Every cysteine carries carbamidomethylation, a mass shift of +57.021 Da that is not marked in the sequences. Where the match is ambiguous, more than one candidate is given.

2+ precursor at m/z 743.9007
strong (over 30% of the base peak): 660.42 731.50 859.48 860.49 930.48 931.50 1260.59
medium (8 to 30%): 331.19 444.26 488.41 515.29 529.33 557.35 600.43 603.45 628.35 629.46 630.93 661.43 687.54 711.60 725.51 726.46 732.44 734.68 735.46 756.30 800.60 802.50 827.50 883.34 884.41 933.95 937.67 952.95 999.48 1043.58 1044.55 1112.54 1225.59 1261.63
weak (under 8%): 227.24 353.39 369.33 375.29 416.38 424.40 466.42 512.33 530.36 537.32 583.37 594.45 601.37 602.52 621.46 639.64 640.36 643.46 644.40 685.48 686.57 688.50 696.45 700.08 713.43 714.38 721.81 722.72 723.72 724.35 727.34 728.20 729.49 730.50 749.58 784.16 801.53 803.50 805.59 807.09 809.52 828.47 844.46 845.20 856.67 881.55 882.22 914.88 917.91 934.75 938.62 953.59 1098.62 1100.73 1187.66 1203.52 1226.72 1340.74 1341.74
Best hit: ILGCIAGAAGDLLDK
Probability: 99%
Also possible: nothing close
PTMs: only the fixed ones
Calculated mass: 1485.7861 Da
Precursor mass error: +0.5 ppm
Share of listed intensity explained: 66%
Bond coverage: 13 of 14
Measured neutral mass: 1485.787 Da
Stretches of unproven order: G3-C4
Ions assigned:
mz,ion
375.29,y3 +LDK
488.41,y4 +L
603.45,y5 +D
660.42,y6 +G
731.50,y7 +A
802.50,y8 +A
859.48,y9 +G
930.48,y10 +A
1043.58,y11 +I
1260.59,y13 +GC
630.93,y13 2+
687.54,y14 2+ +L
227.24,b2 +IL
444.26,b4 +GC
557.35,b5 +I
628.35,b6 +A
685.48,b7 +G
756.30,b8 +A
827.50,b9 +A
999.48,b11 +GD
1112.54,b12 +L
1225.59,b13 +L
1340.74,b14 +D
643.46,y6-NH3
713.43,y7-H2O
714.38,y7-NH3
809.52,b9-H2O
529.33,a5
600.43,a6
629.46,b6 isotope
661.43,y6 isotope
732.44,y7 isotope
803.50,y8 isotope
828.47,b9 isotope
860.49,y9 isotope
931.50,y10 isotope
1044.55,y11 isotope
1226.72,b13 isotope
1261.63,y13 isotope
1341.74,b14 isotope

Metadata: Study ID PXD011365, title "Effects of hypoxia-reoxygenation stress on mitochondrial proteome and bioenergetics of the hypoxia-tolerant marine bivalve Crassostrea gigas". Material from Magallana gigas was analysed. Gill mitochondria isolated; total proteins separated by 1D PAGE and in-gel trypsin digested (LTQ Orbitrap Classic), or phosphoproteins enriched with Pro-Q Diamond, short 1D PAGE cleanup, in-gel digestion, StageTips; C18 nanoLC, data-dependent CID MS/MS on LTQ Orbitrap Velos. The proteins had been digested by trypsin. Fragment tolerance: 0.5 m/z.